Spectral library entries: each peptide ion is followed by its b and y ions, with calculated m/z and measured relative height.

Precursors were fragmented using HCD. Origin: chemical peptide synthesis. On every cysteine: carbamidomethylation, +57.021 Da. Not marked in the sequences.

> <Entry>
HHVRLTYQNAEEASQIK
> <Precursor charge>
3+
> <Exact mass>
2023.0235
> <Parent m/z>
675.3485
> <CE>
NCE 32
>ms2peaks
mz: 138.07 | intensity: 15 | id: b(2)++
mz: 147.11 | intensity: 146 | id: y(1)
mz: 260.20 | intensity: 122 | id: y(2)
mz: 265.65 | intensity: 17 | id: b(4)++
mz: 275.13 | intensity: 182 | id: b(2)
mz: 372.72 | intensity: 33 | id: b(6)++
mz: 374.19 | intensity: 12 | id: b(3)
mz: 388.26 | intensity: 20 | id: y(3)
mz: 454.25 | intensity: 45 | id: b(7)++
mz: 475.29 | intensity: 64 | id: y(4)
mz: 495.25 | intensity: 8 | id: y(9)++
mz: 518.28 | intensity: 122 | id: b(8)++
mz: 546.32 | intensity: 59 | id: y(5)
mz: 575.30 | intensity: 172 | id: b(9)++
mz: 610.82 | intensity: 107 | id: b(10)++
mz: 675.34 | intensity: 1000 | id: b(11)++
mz: 739.86 | intensity: 142 | id: b(12)++
mz: 744.43 | intensity: 25 | id: b(6)
mz: 775.38 | intensity: 102 | id: b(13)++
mz: 804.41 | intensity: 91 | id: y(7)
mz: 818.89 | intensity: 330 | id: b(14)++
mz: 825.93 | intensity: 38 | id: y(14)++
mz: 875.45 | intensity: 292 | id: y(8)
mz: 875.46 | intensity: 292 | id: y(15)++
mz: 882.92 | intensity: 49 | id: b(15)++
mz: 907.49 | intensity: 42 | id: b(7)
mz: 939.47 | intensity: 12 | id: b(16)++
mz: 943.99 | intensity: 174 | id: y(16)++
mz: 989.49 | intensity: 59 | id: y(9)
mz: 1035.55 | intensity: 24 | id: b(8)
mz: 1117.55 | intensity: 15 | id: y(10)
mz: 1149.59 | intensity: 17 | id: b(9)
mz: 1220.63 | intensity: 12 | id: b(10)
mz: 1280.61 | intensity: 11 | id: y(11)
mz: 1478.71 | intensity: 8 | id: b(12)
//

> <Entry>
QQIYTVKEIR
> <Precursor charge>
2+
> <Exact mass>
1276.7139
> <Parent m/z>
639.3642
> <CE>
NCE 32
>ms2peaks
mz: 175.12 | intensity: 392 | id: y(1)
mz: 257.12 | intensity: 357 | id: b(2)
mz: 288.20 | intensity: 261 | id: y(2)
mz: 322.71 | intensity: 25 | id: y(5)++
mz: 370.21 | intensity: 125 | id: b(3)
mz: 373.23 | intensity: 86 | id: y(6)++
mz: 417.25 | intensity: 185 | id: y(3)
mz: 454.76 | intensity: 287 | id: y(7)++
mz: 511.31 | intensity: 146 | id: y(8)++
mz: 545.34 | intensity: 404 | id: y(4)
mz: 575.33 | intensity: 62 | id: y(9)++
mz: 644.41 | intensity: 354 | id: y(5)
mz: 745.46 | intensity: 733 | id: y(6)
mz: 908.52 | intensity: 1000 | id: y(7)
mz: 1021.60 | intensity: 744 | id: y(8)
//

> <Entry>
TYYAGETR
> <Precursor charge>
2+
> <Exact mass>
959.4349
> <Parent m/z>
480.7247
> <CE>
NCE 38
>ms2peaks
mz: 175.12 | intensity: 182 | id: y(1)
mz: 265.12 | intensity: 245 | id: b(2)
mz: 276.17 | intensity: 357 | id: y(2)
mz: 462.23 | intensity: 271 | id: y(4)
mz: 533.27 | intensity: 529 | id: y(5)
mz: 696.33 | intensity: 1000 | id: y(6)
mz: 859.39 | intensity: 46 | id: y(7)
//

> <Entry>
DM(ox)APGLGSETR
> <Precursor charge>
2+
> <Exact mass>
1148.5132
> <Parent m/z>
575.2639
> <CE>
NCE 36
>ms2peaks
mz: 175.12 | intensity: 51 | id: y(1)
mz: 263.07 | intensity: 668 | id: b(2)
mz: 276.17 | intensity: 132 | id: y(2)
mz: 334.11 | intensity: 106 | id: b(3)
mz: 405.21 | intensity: 14 | id: y(3)
mz: 408.71 | intensity: 182 | id: y(8)++
mz: 444.23 | intensity: 19 | id: y(9)++
mz: 488.18 | intensity: 4 | id: b(5)
mz: 492.24 | intensity: 28 | id: y(4)
mz: 549.26 | intensity: 220 | id: y(5)
mz: 662.35 | intensity: 78 | id: y(6)
mz: 719.37 | intensity: 225 | id: y(7)
mz: 816.42 | intensity: 1000 | id: y(8)
mz: 887.46 | intensity: 258 | id: y(9)
//

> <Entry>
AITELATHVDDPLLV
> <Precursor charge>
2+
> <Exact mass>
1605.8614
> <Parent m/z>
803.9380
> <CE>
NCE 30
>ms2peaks
mz: 185.13 | intensity: 131 | id: b(2)
mz: 231.17 | intensity: 554 | id: y(2)
mz: 286.18 | intensity: 69 | id: b(3)
mz: 415.22 | intensity: 81 | id: b(4)
mz: 441.31 | intensity: 131 | id: y(4)
mz: 528.30 | intensity: 53 | id: b(5)
mz: 583.79 | intensity: 189 | id: b(11)++
mz: 599.34 | intensity: 60 | id: b(6)
mz: 632.31 | intensity: 369 | id: b(12)++
mz: 688.86 | intensity: 47 | id: b(13)++
mz: 837.45 | intensity: 111 | id: b(8)
mz: 936.51 | intensity: 142 | id: b(9)
mz: 1051.54 | intensity: 133 | id: b(10)
mz: 1166.57 | intensity: 1000 | id: b(11)
mz: 1263.62 | intensity: 126 | id: b(12)
mz: 1376.71 | intensity: 695 | id: b(13)
mz: 1422.75 | intensity: 39 | id: y(13)
//

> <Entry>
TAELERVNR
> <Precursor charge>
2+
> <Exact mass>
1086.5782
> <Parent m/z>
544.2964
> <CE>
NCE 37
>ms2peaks
mz: 173.09 | intensity: 1000 | id: b(2)
mz: 175.12 | intensity: 703 | id: y(1)
mz: 272.67 | intensity: 497 | id: y(4)++
mz: 289.16 | intensity: 161 | id: y(2)
mz: 302.13 | intensity: 487 | id: b(3)
mz: 337.19 | intensity: 43 | id: y(5)++
mz: 388.23 | intensity: 279 | id: y(3)
mz: 393.73 | intensity: 651 | id: y(6)++
mz: 415.22 | intensity: 57 | id: b(4)
mz: 458.25 | intensity: 126 | id: y(7)++
mz: 493.77 | intensity: 209 | id: y(8)++
mz: 673.37 | intensity: 43 | id: y(5)
mz: 700.36 | intensity: 127 | id: b(6)
mz: 799.43 | intensity: 49 | id: b(7)
mz: 913.47 | intensity: 242 | id: b(8)
mz: 915.50 | intensity: 55 | id: y(7)
mz: 986.54 | intensity: 9 | id: y(8)
//

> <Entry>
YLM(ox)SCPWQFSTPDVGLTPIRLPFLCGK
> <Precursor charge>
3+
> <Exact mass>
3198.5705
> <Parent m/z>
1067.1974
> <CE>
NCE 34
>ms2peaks
mz: 147.11 | intensity: 137 | id: y(1)
mz: 204.13 | intensity: 319 | id: y(2)
mz: 277.15 | intensity: 598 | id: b(2)
mz: 361.19 | intensity: 49 | id: y(6)++
mz: 364.16 | intensity: 849 | id: y(3)
mz: 424.19 | intensity: 940 | id: b(3)
mz: 477.25 | intensity: 272 | id: y(4)
mz: 511.22 | intensity: 237 | id: b(4)
mz: 600.85 | intensity: 209 | id: y(10)++
mz: 624.32 | intensity: 54 | id: y(5)
mz: 651.37 | intensity: 85 | id: y(11)++
mz: 671.25 | intensity: 162 | id: b(5)
mz: 721.37 | intensity: 495 | id: y(6)
mz: 736.43 | intensity: 166 | id: y(13)++
mz: 785.96 | intensity: 271 | id: y(14)++
mz: 834.45 | intensity: 90 | id: y(7)
mz: 892.00 | intensity: 679 | id: y(16)++
mz: 942.52 | intensity: 191 | id: y(17)++
mz: 954.38 | intensity: 50 | id: b(7)
mz: 986.04 | intensity: 205 | id: y(18)++
mz: 990.56 | intensity: 149 | id: y(8)
mz: 1059.57 | intensity: 324 | id: y(19)++
mz: 1103.64 | intensity: 57 | id: y(9)
mz: 1123.60 | intensity: 167 | id: y(20)++
mz: 1200.69 | intensity: 1000 | id: y(10)
mz: 1216.64 | intensity: 85 | id: y(21)++
mz: 1265.17 | intensity: 465 | id: y(22)++
mz: 1301.74 | intensity: 437 | id: y(11)
mz: 1345.19 | intensity: 41 | id: y(23)++
mz: 1414.82 | intensity: 120 | id: y(12)
mz: 1471.85 | intensity: 615 | id: y(13)
mz: 1570.91 | intensity: 385 | id: y(14)
mz: 1685.94 | intensity: 76 | id: y(15)
mz: 1782.99 | intensity: 778 | id: y(16)
mz: 1884.04 | intensity: 113 | id: y(17)
mz: 1971.07 | intensity: 96 | id: y(18)
//